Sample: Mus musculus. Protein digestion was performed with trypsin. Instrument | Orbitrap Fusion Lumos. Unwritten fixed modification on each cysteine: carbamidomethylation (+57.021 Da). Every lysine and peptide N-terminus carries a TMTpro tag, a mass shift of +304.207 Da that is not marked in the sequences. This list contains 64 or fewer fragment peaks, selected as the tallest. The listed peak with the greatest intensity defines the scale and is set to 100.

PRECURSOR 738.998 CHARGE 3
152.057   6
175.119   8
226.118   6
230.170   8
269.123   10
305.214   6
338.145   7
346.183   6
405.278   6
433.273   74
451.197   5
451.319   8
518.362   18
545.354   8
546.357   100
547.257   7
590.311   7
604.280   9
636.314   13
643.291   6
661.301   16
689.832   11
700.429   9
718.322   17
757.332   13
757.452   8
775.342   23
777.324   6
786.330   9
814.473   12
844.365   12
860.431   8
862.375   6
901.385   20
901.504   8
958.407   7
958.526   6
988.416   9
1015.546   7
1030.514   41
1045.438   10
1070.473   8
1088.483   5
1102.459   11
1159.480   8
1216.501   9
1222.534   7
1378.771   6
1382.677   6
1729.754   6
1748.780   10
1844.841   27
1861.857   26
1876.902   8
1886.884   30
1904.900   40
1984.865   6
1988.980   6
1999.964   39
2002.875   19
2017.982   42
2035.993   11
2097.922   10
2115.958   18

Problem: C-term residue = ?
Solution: Arginine, R.

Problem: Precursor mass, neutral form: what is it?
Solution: Computed: 2213.972 Da. Method: (m/z − 1.00728) × 3.

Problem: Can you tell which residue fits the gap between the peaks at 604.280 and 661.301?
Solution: It works out to 57.021, which fits glycine (G) (residue mass 57.021).

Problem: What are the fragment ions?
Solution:
mz,ion
546.357,b2+
433.273,b1+
775.342,y11+
901.385,y13-H3PO4+
518.362,a2+
718.322,y10+
661.301,y9+
757.332,y11-H2O+
844.365,y12-H3PO4+
814.473,b6+
1102.459,y16-H3PO4+
1045.438,y15-H3PO4+
269.123,int. PGGG
604.280,y8+
786.330,y23-H3PO4++
988.416,y14-H3PO4+
1216.501,y18-H3PO4+
700.429,b4+
901.504,b7+
175.119,y1+
1159.480,y17-H3PO4+
757.452,b5+
1015.546,b9+
547.257,y7+
346.183,y4+
958.526,b8+
643.291,y9-H2O+
305.214,whole tag
405.278,a1+
451.197,y13-H3PO4++

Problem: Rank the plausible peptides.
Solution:
#1 QIPGGGSGGGGSGS[Phospho]GGGGGGSGGGR, probability 0.85
#2 QIPGGGSGGGGS[Phospho]GSGGGGGGSGGGR, probability 0.10
Same sequence; the site is what is uncertain.

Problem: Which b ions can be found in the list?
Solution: b1, b2, b4, b5, b6, b7, b8 and b9.

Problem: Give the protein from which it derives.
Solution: Signal recognition particle subunit SRP68 (Srp68, Q8BMA6), residues 6 to 30.

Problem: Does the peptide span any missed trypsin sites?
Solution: Zero.

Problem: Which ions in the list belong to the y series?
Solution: y1, y4, y7, y8, y9, y10 and y11.